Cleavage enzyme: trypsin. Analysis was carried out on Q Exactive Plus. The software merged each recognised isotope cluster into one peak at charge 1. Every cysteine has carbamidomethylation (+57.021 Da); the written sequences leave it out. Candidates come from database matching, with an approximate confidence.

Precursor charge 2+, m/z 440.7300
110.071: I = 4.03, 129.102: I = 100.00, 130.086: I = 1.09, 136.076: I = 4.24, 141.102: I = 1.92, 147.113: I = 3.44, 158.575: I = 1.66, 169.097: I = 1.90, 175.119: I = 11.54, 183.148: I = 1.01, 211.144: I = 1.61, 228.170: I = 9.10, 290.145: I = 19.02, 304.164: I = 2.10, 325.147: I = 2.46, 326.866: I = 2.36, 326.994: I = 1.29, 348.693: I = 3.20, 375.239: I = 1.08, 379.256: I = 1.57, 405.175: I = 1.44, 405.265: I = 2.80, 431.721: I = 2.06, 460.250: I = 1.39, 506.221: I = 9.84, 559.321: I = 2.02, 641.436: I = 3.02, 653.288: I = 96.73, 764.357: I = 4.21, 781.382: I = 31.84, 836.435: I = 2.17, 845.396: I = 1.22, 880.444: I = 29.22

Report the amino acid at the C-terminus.
R = arginine.

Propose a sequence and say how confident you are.
VKFTDDR (99%)

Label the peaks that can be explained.
m/z 653.288: y(5)
m/z 781.382: y(6)
m/z 290.145: y(2)
m/z 175.119: y(1)
m/z 506.221: y(4)
m/z 228.170: b(2)
m/z 764.357: y(6)-NH3
m/z 431.721: precursor-H2O(2+)
m/z 211.144: b(2)-NH3
m/z 405.175: y(3)
m/z 375.239: b(3)